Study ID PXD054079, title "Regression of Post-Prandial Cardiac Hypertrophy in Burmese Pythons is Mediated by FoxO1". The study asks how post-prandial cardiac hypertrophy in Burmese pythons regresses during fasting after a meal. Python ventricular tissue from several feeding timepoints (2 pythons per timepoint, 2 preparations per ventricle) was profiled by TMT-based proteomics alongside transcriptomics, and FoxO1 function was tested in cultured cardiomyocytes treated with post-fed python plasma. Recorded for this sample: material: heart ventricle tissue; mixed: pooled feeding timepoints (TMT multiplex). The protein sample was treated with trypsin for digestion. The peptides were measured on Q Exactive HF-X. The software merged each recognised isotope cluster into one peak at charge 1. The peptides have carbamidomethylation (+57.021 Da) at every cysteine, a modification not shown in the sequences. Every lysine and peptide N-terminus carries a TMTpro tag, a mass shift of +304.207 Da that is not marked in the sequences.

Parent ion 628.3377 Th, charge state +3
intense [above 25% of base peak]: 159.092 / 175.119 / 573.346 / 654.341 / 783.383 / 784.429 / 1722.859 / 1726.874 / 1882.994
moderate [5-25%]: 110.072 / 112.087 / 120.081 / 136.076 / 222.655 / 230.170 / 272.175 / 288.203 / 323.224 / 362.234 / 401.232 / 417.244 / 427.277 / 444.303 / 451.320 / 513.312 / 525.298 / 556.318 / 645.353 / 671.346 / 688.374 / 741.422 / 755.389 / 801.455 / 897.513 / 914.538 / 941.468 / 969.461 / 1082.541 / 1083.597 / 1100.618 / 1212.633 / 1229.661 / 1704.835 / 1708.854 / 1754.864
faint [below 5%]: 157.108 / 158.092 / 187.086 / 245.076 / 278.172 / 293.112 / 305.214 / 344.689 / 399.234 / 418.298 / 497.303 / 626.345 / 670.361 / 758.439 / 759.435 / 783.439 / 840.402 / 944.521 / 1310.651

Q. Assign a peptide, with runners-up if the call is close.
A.
- GYEEWLLN(+0.98)EIRR [99%]

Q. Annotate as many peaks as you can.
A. 112.087 (imm(R-NH3)), 136.076 (imm(Y)), 157.108 (y1-H2O), 158.092 (y1-NH3), 159.092 (imm(W)), 175.119 (y1), 222.655 (y3++), 245.076 (N(+0.98)E internal), 278.172 (y4-H2O++), 293.112 (YE internal), 305.214 (whole tag), 344.689 (y5++), 362.234 (b1), 399.234 (EIR internal), 401.232 (y6++), 427.277 (y3-NH3), 444.303 (y3), 497.303 (a2), 525.298 (b2), 556.318 (y4-NH3), 573.346 (y4), 626.345 (a3), 654.341 (b3), 670.361 (y5-H2O), 671.346 (y5-NH3), 688.374 (y5), 755.389 (a4), 783.383 (b4), 783.439 (y6-H2O), 784.429 (y6-NH3), 801.455 (y6), 897.513 (y7-NH3), 914.538 (y7), 941.468 (a5), 969.461 (b5), 1082.541 (b6), 1083.597 (y8-NH3), 1100.618 (y8), 1212.633 (y9-NH3), 1229.661 (y9), 1310.651 (b8), 1882.994 (p)

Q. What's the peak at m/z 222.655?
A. The ion y3++ accounts for m/z 222.655: the last 3 residues (IRR), charge 2+.

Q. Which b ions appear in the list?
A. b1, b2, b3, b4, b5, b6 and b8.

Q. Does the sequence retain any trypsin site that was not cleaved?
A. 1 missed, following R11.